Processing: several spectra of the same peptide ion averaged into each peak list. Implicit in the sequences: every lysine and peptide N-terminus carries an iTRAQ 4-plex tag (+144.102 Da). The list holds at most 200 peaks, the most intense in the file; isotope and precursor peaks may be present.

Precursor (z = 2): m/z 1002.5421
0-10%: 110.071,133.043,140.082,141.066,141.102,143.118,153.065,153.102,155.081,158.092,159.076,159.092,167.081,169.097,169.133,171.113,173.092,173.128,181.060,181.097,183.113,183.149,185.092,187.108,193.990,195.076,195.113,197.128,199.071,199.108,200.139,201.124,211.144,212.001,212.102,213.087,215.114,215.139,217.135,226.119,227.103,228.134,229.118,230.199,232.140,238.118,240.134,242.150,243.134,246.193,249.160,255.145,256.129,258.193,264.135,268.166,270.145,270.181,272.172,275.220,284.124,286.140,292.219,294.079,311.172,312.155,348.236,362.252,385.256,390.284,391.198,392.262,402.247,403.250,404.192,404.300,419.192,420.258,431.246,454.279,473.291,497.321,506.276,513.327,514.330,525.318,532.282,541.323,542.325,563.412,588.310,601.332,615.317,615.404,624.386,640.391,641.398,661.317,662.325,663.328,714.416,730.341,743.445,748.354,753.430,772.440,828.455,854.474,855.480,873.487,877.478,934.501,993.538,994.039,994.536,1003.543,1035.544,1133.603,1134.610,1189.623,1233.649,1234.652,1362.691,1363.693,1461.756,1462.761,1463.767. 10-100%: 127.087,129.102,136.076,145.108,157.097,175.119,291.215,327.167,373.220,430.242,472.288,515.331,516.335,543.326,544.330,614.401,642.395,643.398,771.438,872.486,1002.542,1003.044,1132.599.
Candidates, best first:
1. LDGLVETPTGYIESLPR	secure
Formula: C87[13C]3H146N21[15N]O29
Theoretical neutral mass: 2003.0697 Da
Matched intensity: 70%
Stretches of unproven order: none
Peak labels: 175.12 -> y1 | 272.17 -> y2 | 385.26 -> y3 | 472.29 -> y4 | 601.33 -> y5 | 714.42 -> y6 | 877.48 -> y7 | 934.50 -> y8 | 1035.54 -> y9 | 1132.60 -> y10 | 1233.65 -> y11 | 1362.69 -> y12 | 1461.76 -> y13 | 258.19 -> b1 | 373.22 -> b2 | 430.24 -> b3 | 543.33 -> b4 | 642.40 -> b5 | 771.44 -> b6 | 872.49 -> b7 | 158.09 -> y1-NH3 | 255.15 -> y2-NH3 | 454.28 -> y4-H2O | 525.32 -> b4-H2O | 624.39 -> b5-H2O | 753.43 -> b6-H2O | 854.47 -> b7-H2O | 230.20 -> a1 | 402.25 -> a3 | 515.33 -> a4 | 614.40 -> a5 | 743.45 -> a6 | 993.54 -> precursor-H2O^2 | 1002.54 -> precursor^2 | 141.07 -> internal TG-H2O | 143.12 -> internal GL-CO | 159.08 -> internal TG | 171.11 -> internal GL | 173.13 -> internal SL-CO | 181.10 -> internal TP-H2O | 183.11 -> internal SL-H2O | 183.15 -> internal LP-CO | 199.11 -> internal TP | 201.12 -> internal SL | 211.14 -> internal LP | 215.14 -> internal IE-CO | 229.12 -> internal VE | 238.12 -> internal PTG-H2O | 243.13 -> internal IE | 256.13 -> internal PTG | 270.18 -> internal GLV | 286.14 -> internal DGL | 419.19 -> internal PTGY | 532.28 -> internal PTGYI | 661.32 -> internal PTGYIE | 136.08 -> imm(Y) | 145.11 -> cleaved tag | 403.25 -> a3 13C | 431.25 -> b3 13C | 473.29 -> y4 13C | 516.34 -> a4 13C | 544.33 -> b4 13C | 615.40 -> a5 13C | 643.40 -> b5 13C | 772.44 -> b6 13C | 855.48 -> b7-H2O 13C | 873.49 -> b7 13C | 994.04 -> precursor-H2O^2 13C | 994.54 -> precursor-H2O^2 13C2 | 1003.04 -> precursor^2 13C | 1003.54 -> precursor^2 13C2 | 1133.60 -> y10 13C | 1134.61 -> y10 13C2 | 1234.65 -> y11 13C | 1363.69 -> y12 13C | 1462.76 -> y13 13C | 1463.77 -> y13 13C2

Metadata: Species sampled: Plasmodium falciparum. The technique used to fragment the peptides was HCD.